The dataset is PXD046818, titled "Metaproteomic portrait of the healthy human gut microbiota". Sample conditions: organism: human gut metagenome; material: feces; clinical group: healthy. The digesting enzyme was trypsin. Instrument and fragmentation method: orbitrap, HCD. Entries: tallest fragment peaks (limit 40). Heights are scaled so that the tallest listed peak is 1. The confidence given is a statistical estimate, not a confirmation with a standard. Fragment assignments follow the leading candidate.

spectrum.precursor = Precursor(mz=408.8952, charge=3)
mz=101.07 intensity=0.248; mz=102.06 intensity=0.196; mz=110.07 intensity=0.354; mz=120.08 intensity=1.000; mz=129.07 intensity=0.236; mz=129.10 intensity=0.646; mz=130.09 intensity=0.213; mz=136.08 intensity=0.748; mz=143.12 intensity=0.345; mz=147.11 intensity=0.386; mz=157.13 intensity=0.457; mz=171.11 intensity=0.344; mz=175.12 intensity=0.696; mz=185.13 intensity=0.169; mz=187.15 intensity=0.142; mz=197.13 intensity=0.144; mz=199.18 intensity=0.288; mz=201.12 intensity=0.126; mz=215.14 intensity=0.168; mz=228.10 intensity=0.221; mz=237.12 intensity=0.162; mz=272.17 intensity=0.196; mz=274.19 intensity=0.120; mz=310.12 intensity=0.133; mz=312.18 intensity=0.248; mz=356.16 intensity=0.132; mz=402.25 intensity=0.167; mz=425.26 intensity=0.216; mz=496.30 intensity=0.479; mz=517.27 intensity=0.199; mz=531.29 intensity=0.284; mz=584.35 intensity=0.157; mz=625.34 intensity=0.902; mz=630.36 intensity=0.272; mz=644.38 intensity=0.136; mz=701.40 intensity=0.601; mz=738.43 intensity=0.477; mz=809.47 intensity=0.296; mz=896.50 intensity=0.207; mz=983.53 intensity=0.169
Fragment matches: 175.12 -> y(1), 312.18 -> y(2), 425.26 -> y(3), 496.30 -> y(4), 625.34 -> y(5), 738.43 -> y(6), 809.47 -> y(7), 896.50 -> y(8), 983.53 -> y(9), 171.11 -> b(2), 143.12 -> a(2), 102.06 -> imm E, 110.07 -> imm H
Best match: IGASSAIEALHR - 0.99
PTMs: none; Calculated monoisotopic mass: 1223.6622 Da; Intensity explained: 39%; Backbone bonds with an ion: 10 of 11; Observed mass: 1223.664 Da